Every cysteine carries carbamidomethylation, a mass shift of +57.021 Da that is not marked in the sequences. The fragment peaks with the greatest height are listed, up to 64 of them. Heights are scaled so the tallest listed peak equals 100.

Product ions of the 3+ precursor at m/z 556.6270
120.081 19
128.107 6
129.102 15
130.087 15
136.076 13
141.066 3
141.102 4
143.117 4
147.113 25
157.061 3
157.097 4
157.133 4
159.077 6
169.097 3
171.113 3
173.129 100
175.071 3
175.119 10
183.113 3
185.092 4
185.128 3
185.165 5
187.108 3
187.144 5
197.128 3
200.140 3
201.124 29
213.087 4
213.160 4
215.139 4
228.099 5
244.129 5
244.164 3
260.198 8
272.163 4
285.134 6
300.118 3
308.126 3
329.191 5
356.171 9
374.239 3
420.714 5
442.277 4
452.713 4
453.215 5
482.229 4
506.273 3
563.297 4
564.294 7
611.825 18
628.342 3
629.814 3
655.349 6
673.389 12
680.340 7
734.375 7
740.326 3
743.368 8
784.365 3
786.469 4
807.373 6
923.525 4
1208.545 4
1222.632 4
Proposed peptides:
  SIASSPSDHLGIENIK [99%]
Modifications: none; Chemical formula: C71H118N20O26; Precursor error: +3.9 ppm; Explained intensity: 62%; Cleavages seen: 11 of 15; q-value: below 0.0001; Species: Caenorhabditis elegans; Neutral mass: 1666.859 Da; Order taken from the database: S1-I2, S7-D8, G11-E13
Explained peaks: y1-H2O = 129.102, y1-NH3 = 130.087, internal AS-H2O = 141.066, internal LG-CO = 143.117, y1 = 147.113, internal SS-H2O = 157.061, internal SP-CO = 157.097, internal IA-CO = 157.133, internal AS = 159.077, internal LG = 171.113, a2 = 173.129, internal SS = 175.071, b2-H2O = 183.113, internal SP = 185.092, internal IA = 185.128, b2 = 201.124, a3 = 244.164, y2 = 260.198, b3 = 272.163, internal PSD = 300.118, y3 = 374.239, y10++ = 563.297, y11++ = 611.825, y12++ = 655.349, y6 = 673.389, y14++ = 734.375, y7 = 786.469, y8 = 923.525, y11 = 1222.632

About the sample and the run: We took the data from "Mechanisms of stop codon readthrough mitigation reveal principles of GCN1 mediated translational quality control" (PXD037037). Species in the dataset: Caenorhabditis elegans and Homo sapiens. The protease used was trypsin. Instrument and fragmentation method: Q Exactive HF, HCD.